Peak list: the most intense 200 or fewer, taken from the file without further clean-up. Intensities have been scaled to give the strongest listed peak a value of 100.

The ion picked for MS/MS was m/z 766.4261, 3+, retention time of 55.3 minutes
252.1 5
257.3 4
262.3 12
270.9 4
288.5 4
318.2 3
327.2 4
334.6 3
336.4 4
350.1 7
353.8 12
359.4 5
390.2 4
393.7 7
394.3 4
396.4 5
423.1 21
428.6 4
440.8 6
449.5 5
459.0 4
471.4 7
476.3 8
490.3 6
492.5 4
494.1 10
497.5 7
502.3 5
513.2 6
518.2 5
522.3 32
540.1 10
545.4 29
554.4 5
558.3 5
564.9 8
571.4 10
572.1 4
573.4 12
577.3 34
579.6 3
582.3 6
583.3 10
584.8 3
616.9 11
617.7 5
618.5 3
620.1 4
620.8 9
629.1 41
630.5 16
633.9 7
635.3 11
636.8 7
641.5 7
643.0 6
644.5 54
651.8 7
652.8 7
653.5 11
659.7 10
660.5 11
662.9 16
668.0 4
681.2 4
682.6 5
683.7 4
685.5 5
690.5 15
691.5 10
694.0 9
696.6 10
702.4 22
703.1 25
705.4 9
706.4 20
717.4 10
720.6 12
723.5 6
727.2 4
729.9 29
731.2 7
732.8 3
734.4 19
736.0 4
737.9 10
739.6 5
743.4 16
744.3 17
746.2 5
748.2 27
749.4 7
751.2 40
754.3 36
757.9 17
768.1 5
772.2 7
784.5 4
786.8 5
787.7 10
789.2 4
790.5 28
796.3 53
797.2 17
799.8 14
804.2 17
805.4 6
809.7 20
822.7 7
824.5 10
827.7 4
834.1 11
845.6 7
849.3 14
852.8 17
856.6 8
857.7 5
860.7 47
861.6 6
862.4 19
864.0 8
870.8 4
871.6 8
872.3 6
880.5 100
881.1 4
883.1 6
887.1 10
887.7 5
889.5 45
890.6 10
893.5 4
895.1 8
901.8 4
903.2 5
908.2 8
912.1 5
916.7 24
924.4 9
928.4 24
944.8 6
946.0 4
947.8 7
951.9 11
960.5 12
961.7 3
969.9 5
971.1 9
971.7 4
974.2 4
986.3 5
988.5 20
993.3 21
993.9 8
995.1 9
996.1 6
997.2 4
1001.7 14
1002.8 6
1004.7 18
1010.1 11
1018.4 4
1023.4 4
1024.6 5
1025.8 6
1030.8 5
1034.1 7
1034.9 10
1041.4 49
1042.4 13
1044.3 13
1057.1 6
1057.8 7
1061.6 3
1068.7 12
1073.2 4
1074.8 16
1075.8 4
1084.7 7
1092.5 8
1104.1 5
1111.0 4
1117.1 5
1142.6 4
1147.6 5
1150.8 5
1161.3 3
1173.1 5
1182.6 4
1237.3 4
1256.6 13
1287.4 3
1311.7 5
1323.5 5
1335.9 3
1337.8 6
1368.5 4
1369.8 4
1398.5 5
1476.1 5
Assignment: IQELSPIFIPEGIGLLSIDDK
Confidence: strong
Modifications: none
Chemical formula: C106H173N23O33
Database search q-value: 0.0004
Observed mass: 2296.256 Da
Residues the ladder does not order: Q2-F8, P10-G12, I13-G14, I18-D19, D20-K21
Peak identities:
262.3,y2
490.3,y4
571.4,b5 or y11-H2O^2+
577.3,y5
629.1,y12^2+
662.9,b12^2+
690.5,y6
748.2,b14^2+
860.7,b16^2+ or y8
928.4,b8
1041.4,b9
1042.4,b9 M+1
1092.5,y20^2+
1256.6,y12
1369.8,y13

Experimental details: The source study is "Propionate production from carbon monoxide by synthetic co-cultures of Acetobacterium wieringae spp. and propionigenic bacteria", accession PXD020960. Organisms in this study: Acetobacterium wieringae and Anaerotignum neopropionicum DSM 3847. Sample conditions: strain: Acetobacterium wieringae strain JM + Anaerotignum neopropionicum DSM 3847; material: cell pellet; treatment: carbon monoxide with 20 mM acetate; medium: basal medium with 1 mM formate, 0.1 g/L yeast extract, 20 mM acetate, CO/N2/CO2 (50:30:20) headspace; time: day 4; extract: SDS lysate, in-gel trypsin digest; fraction: gel slice 2. Peptides were generated by digestion with trypsin. Mass spectrometer LTQ Orbitrap, fragmentation CID. Fragment m/z values are accurate only to about 0.5.